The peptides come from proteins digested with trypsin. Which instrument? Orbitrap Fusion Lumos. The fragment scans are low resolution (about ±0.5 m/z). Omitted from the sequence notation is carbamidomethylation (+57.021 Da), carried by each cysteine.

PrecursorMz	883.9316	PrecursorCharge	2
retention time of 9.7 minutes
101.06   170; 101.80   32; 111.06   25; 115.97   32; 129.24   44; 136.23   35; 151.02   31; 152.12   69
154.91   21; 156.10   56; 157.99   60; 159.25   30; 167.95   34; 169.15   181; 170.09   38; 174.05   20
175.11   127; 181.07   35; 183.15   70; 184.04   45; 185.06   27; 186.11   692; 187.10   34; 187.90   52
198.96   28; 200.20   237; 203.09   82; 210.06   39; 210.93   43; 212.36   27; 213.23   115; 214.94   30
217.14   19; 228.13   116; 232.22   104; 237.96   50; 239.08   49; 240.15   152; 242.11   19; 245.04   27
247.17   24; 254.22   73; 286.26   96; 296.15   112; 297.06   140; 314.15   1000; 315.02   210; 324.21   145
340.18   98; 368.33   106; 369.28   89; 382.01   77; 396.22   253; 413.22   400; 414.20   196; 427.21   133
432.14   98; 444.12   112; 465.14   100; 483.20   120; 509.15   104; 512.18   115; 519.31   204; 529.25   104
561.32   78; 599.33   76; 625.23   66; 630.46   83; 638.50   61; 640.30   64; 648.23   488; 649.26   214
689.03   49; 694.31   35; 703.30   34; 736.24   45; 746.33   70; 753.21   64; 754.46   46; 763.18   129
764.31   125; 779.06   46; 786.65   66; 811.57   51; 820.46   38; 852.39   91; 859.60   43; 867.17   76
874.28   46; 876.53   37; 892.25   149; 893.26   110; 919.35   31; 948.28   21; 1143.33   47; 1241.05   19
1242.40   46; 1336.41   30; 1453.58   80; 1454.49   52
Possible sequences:
1. GQQVIVSYEDESSLGR | 99%
Calculated mass: 1765.8483 Da
Precursor mass error: +0.2 ppm
Cleavages seen: 10 of 15
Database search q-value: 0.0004
Observed mass: 1765.849 Da
Residues whose order the peaks leave open: G1-Q2, I5-V6, S7-Y8, E9-D10, S13-L14
Marked peaks: {"y1+": 175.11, "y2+": 232.22, "y4+": 432.14, "y5+": 519.31, "y6+": 648.23, "y8+": 892.25, "y13+": 1453.58, "b2+": 186.11, "b3+": 314.15, "b4+": 413.22, "b6+": 625.23, "y7-NH3+": 746.33, "b2-NH3+": 169.15, "b3-H2O+": 296.15, "b3-NH3+": 297.06, "b4-NH3+": 396.22, "b5-NH3+": 509.15, "b7-H2O+": 694.31, "a3+": 286.26, "y6+ isotope": 649.26, "y8+ isotope": 893.26, "y13+ isotope": 1454.49}